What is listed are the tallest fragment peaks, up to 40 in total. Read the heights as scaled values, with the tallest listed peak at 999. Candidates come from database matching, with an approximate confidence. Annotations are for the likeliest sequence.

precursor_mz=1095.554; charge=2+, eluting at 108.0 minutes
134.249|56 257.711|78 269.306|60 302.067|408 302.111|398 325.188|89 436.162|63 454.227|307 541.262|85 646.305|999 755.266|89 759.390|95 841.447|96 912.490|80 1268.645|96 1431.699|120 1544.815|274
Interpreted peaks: 436.162: y4; 454.227: internal PLNE; 541.262: internal PLNES; 646.305: y6; 759.390: y7; 841.447: b7; 912.490: b8; 1268.645: b12; 1431.699: b13; 1544.815: b14
Matches:
1. KADNIWLAAEGVYLPLNESS [probable, 90%]
Mods: none | Chemical formula: C99H152N24O32 | Calculated monoisotopic mass: 2189.1004 Da | Intensity explained: 65% | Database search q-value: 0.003 | Observed mass: 2189.093 Da | Cleavage: one end was not made by the enzyme | Order not shown by the fragments: K1-L7, A9-V12, P15-L16, N17-S20

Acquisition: Species of origin: Arabidopsis thaliana. The enzyme used for digestion was trypsin. How were the spectra acquired? On Q Exactive HF, using HCD.